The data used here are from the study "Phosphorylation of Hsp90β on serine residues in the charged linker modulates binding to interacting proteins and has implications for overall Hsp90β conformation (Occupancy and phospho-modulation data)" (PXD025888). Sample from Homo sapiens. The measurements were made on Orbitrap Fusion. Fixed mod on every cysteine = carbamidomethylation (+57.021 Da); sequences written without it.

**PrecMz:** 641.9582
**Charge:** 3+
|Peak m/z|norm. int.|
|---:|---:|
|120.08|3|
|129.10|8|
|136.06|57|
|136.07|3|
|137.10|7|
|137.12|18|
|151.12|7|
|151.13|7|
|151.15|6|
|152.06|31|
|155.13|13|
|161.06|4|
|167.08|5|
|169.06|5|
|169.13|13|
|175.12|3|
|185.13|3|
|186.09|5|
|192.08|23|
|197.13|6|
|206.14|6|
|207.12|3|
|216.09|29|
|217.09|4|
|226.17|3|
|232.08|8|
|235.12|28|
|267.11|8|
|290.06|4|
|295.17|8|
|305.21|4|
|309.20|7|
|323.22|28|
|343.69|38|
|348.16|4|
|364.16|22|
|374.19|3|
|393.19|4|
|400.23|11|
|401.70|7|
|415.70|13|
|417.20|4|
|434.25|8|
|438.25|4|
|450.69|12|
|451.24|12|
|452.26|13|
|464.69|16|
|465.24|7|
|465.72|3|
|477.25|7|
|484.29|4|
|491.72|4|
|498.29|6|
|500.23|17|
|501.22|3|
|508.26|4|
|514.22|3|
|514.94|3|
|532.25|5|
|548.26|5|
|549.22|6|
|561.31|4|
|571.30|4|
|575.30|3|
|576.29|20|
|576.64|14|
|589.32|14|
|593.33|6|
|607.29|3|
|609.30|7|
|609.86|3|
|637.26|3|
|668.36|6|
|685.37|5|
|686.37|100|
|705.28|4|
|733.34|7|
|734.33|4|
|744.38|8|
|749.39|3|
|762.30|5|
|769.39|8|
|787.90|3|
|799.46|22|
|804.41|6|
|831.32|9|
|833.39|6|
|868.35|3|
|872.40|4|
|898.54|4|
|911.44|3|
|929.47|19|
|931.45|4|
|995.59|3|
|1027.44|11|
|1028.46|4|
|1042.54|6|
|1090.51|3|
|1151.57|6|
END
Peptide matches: {"ANS(ph)K(+8)SEGS(ph)PVLPHEPAK(+8)": "tentative, 55%", "ANSK(+8)S(ph)EGS(ph)PVLPHEPAK(+8)": "tentative, 40%"}
The peaks do not settle the modification site.
Source protein: TRAF2 and NCK-interacting protein kinase (TNIK, Q9UKE5)
Neutral mass: 1922.853 Da
Annotation (first sequence): 686.37 = y6 | 343.69 = y6(2+) | 323.22 = y3 | 799.46 = y7 | 364.16 = PHE internal | 137.12 = y1-H2O | 464.69 = b9-H3PO4(2+) | 589.32 = y5 | 452.26 = y4 | 155.13 = y1 | 400.23 = y7(2+) | 1027.44 = b10-H3PO4 | 831.32 = b8-H3PO4 | 295.17 = y5(2+) | 434.25 = y4-H2O | 477.25 = LPHE internal | 609.30 = p-H3PO4(3+) | 668.36 = y6-H2O | 498.29 = y9(2+) | 532.25 = PHEPA internal | 762.30 = b7 | 186.09 = b2 | 169.06 = b2-NH3 | 898.54 = y8 | 1028.46 = b10-H3PO4 M+1 | 705.28 = b6 | 571.30 = y5-H2O | 561.31 = y11-H3PO4(2+) | 305.21 = y3-H2O | 995.59 = y9 | 514.22 = b10-H3PO4(2+) | 226.17 = y2 | 607.29 = b6-H3PO4